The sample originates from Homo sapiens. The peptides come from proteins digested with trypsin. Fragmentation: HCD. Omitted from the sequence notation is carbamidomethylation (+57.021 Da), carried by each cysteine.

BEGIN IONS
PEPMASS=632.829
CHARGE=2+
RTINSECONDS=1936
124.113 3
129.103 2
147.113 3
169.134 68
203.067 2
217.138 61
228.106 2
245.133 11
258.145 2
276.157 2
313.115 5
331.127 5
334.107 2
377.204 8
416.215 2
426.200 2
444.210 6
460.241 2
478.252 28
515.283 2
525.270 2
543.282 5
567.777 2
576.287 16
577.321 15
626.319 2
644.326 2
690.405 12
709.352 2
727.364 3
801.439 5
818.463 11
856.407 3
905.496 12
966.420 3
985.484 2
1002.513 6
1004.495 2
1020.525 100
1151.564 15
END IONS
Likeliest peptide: LMN[Deamidated]SQLVTTEK 0.99
PTMs: deamidation on N3
Calculated monoisotopic mass: 1263.6381 Da
Bond coverage: 10 of 10
Taxon: Homo sapiens
Observed mass: 1263.643 Da
Order not fixed by the main ion series: none
Interpreted peaks: y1 (147.113), y2 (276.157), y3 (377.204), y4 (478.252), y5 (577.321), y6 (690.405), y7 (818.463), y8 (905.496), y9 (1020.525), y10 (1151.564), y10++ (576.287), b2 (245.133), y1-H2O (129.103), y2-H2O (258.145), y4-H2O (460.241), y7-NH3 (801.439), y9-H2O (1002.513), y10-NH3++ (567.777), a2 (217.138), N[Deamidated]S internal (203.067), N[Deamidated]SQ-H2O internal (313.115), N[Deamidated]SQ internal (331.127), MN[Deamidated]S internal (334.107), N[Deamidated]SQL internal (444.210)